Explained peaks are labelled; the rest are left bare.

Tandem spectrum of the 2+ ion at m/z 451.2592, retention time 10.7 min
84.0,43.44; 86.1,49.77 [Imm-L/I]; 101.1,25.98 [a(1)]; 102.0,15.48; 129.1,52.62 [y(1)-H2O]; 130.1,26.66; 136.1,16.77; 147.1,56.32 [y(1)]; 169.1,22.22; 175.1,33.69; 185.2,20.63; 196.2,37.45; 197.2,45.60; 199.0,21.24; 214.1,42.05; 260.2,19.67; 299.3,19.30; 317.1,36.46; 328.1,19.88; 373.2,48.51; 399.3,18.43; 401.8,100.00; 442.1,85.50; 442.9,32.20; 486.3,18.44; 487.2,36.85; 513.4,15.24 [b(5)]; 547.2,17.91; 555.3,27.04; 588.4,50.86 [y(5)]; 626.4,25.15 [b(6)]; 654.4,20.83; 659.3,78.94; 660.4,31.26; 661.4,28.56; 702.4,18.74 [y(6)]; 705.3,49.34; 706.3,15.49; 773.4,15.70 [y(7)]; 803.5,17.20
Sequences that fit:
#1 QANKALEK - 99%
Theoretical neutral mass: 900.5029 Da | Matched intensity: 23% | From protein: Histidine-rich glycoprotein (HRG, P04196) | Organism: Homo sapiens | Residues the ladder does not order: K4-A5

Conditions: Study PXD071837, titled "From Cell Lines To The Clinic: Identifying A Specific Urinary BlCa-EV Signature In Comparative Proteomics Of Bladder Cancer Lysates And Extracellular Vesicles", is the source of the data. Sample origin: Homo sapiens. Digested with trypsin. Acquisition: HCD on Orbitrap Eclipse. The fragment scans are low resolution (about ±0.5 m/z).